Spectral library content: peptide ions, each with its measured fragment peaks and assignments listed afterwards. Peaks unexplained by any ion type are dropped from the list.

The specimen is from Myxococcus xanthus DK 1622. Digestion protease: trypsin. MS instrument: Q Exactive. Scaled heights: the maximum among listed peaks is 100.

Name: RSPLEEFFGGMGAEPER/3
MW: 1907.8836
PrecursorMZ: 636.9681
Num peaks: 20
175.119 85 y1
262.119 8 int FGG
355.161 7 int GAEP
384.187 20 y3-NH3
401.215 64 y3
454.276 12 b4
525.735 13 y10^2
530.258 30 y4
583.325 27 b5
601.294 21 y5
658.314 100 y6
684.368 13 a6
712.361 92 b6
789.353 21 y7
831.437 19 a7
846.382 30 y8
859.430 67 b7
903.398 84 y9
1050.466 19 y10
1120.536 38 b10
Probability correct: 99%